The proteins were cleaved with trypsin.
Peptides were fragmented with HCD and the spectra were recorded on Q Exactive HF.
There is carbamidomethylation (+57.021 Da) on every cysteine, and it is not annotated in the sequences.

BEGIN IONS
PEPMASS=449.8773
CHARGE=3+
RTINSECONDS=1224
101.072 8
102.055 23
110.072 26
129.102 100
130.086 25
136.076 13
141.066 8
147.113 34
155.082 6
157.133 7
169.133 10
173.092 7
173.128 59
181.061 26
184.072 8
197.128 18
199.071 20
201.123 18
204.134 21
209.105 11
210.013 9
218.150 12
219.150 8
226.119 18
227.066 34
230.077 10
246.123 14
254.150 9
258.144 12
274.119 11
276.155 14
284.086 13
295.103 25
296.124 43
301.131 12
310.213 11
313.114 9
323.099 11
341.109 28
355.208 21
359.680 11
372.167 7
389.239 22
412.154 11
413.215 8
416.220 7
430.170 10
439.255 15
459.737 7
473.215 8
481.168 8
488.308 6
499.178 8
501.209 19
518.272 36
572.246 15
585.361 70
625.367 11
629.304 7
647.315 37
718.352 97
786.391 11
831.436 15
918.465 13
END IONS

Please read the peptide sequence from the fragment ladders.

A neutral mass of 1346.610 Da follows from the precursor at m/z 449.8773 with charge 3+.

y-ion ladder, read starting at the C-terminus, from H2O plus a proton (19.018):
y1 147.113: +128.095 = K
y2 218.150: +71.037 = A
y3 355.208: +137.058 = H
y4 518.272: +163.064 = Y
y5 647.315: +129.043 = E
y6 718.352: +71.037 = A
y7 831.436: +113.084 = L/I
y8 918.465: +87.029 = S
Step from the last y ion to MH+: 429.15 = a stretch of undetermined residues

Result: (429.15 Da)SLAEYHAK, incomplete where a mass is shown. L stands for leucine or isoleucine, which have the same mass.

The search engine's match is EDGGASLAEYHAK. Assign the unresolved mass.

EDGGA weighs 429.150, for the gap of 429.15.
Total: 1346.610 Da calculated, 1346.610 Da from the precursor.

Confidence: confident
Explained peaks: 102.06 is a1+, 110.07 is H immonium, 129.10 is y1-H2O+, 130.09 is y1-NH3+, 136.08 is Y immonium, 147.11 is y1+, 201.12 is y2-NH3+, 209.11 is int. HA, 218.15 is y2+, 227.07 is b2-H2O+, 230.08 is int. DGG, 284.09 is b3-H2O+, 301.13 is int. YH, 341.11 is b4-H2O+, 355.21 is y3+, 359.68 is y6++, 372.17 is int. YHA, 416.22 is y7++, 430.17 is int. EYH, 459.74 is y8++, 499.18 is b6-H2O+, 501.21 is int. AEYH, 518.27 is y4+, 629.30 is y5-H2O+, 647.32 is y5+, 718.35 is y6+, 831.44 is y7+, 918.47 is y8+